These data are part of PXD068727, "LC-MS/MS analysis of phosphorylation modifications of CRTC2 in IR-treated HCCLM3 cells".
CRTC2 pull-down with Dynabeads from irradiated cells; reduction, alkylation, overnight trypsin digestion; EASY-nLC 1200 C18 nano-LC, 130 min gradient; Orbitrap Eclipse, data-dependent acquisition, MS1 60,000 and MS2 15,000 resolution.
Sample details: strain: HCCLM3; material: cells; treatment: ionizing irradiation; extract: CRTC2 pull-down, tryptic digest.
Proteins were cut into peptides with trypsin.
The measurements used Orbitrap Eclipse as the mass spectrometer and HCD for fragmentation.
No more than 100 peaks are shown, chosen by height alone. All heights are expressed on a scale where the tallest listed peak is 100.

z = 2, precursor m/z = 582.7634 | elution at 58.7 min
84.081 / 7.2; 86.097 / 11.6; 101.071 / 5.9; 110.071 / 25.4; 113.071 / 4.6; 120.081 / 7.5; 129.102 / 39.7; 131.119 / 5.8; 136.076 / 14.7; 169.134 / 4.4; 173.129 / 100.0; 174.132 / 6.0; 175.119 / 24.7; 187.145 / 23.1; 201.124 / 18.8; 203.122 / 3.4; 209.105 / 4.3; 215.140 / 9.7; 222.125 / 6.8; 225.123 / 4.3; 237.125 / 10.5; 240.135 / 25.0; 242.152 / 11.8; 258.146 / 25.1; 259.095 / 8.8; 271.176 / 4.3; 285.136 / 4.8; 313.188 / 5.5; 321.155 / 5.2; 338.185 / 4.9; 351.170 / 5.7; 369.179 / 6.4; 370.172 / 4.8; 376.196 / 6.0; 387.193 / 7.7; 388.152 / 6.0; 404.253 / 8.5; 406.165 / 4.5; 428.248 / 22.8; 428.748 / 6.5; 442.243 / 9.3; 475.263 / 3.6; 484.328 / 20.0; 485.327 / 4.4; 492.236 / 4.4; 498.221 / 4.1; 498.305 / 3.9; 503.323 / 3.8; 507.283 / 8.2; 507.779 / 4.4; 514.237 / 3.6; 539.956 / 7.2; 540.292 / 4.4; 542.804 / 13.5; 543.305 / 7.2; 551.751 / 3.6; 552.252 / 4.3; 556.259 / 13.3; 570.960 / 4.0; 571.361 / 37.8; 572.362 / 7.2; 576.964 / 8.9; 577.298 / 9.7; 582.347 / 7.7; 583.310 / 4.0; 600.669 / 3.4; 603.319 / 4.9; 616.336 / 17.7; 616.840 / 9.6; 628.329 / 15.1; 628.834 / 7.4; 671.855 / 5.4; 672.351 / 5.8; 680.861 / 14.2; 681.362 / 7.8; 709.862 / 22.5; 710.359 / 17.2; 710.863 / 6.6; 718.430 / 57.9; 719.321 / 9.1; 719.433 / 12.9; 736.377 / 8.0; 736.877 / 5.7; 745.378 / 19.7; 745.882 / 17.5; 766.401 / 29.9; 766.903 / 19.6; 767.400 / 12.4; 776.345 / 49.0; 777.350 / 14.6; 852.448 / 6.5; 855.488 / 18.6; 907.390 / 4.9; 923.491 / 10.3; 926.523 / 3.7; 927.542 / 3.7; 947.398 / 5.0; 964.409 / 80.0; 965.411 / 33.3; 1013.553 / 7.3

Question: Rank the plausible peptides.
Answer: TVGMGYSMYR 0.99

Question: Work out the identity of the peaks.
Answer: 136.076 imm Y, 173.129 a2, 174.132 a2 13C, 175.119 y1, 201.124 b2, 240.135 b3-H2O, 258.146 b3, 321.155 y2-NH3, 338.185 y2, 556.259 y4, 719.321 y5, 776.345 y6, 777.350 y6 13C, 907.390 y7, 964.409 y8, 965.411 y8 13C